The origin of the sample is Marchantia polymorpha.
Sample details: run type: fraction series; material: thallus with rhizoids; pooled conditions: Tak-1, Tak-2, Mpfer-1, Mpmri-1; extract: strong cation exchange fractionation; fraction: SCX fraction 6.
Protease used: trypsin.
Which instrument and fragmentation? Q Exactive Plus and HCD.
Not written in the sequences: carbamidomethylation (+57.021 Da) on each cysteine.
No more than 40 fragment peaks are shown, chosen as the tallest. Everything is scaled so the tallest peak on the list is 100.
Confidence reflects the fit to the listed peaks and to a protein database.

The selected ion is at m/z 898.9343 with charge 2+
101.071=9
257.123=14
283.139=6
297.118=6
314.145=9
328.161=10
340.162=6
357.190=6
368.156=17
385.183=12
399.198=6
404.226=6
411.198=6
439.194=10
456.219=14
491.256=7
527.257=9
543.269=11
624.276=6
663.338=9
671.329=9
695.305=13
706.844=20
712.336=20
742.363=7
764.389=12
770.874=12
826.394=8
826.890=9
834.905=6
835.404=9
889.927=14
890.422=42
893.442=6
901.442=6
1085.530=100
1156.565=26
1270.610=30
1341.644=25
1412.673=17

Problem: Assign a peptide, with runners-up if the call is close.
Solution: GAQGAAANAPSHTTASGATR, near certain

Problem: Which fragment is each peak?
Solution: [(404.226, "y4"), (491.256, "y5"), (663.338, "y7"), (764.389, "y8"), (901.442, "y9"), (1085.530, "y11"), (543.269, "y11^2"), (1156.565, "y12"), (1270.610, "y13"), (1341.644, "y14"), (671.329, "y14^2"), (1412.673, "y15"), (706.844, "y15^2"), (742.363, "y16^2"), (770.874, "y17^2"), (834.905, "y18^2"), (257.123, "b3"), (314.145, "b4"), (385.183, "b5"), (456.219, "b6"), (527.257, "b7"), (712.336, "b9"), (826.394, "y18-17^2"), (297.118, "b4-17"), (368.156, "b5-17"), (439.194, "b6-17"), (624.276, "b8-17"), (695.305, "b9-17"), (101.071, "a2"), (357.190, "a5"), (889.927, "precursor-18^2"), (890.422, "precursor-17^2"), (283.139, "internal-NAP"), (328.161, "internal-AQGA"), (340.162, "internal-HTT"), (411.198, "internal-HTTA"), (826.890, "y18-17^2 iso1"), (835.404, "y18^2 iso1")]